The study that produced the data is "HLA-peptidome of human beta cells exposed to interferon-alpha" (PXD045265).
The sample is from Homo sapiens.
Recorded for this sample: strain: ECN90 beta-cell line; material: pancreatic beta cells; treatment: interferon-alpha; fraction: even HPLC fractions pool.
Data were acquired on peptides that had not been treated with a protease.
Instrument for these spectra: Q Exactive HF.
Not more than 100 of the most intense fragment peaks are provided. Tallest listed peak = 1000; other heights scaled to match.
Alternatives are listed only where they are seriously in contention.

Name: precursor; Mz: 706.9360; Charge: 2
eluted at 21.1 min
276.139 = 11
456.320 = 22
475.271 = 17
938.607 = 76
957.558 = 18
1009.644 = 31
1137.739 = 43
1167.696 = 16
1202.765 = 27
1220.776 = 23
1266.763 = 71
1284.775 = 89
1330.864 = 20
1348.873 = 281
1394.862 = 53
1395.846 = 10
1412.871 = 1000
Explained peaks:
- 456.320: y4
- 938.607: y8
- 1009.644: y9
- 1137.739: y10
- 1284.775: y11
- 276.139: b2
- 475.271: b4
- 957.558: b8
- 1167.696: b10
- 1266.763: b11
- 1220.776: y11-CH4SO
- 1202.765: b11-CH4SO
- 1412.871: precursor
Best match: KM[Oxidation]KAPEKKPLVK (99%)
PTMs: oxidation on M2
Chemical formula: C64H117N17O16S
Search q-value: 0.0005
Measured neutral mass: 1411.857 Da
Residues the ladder does not order: P5-K8, P9-L10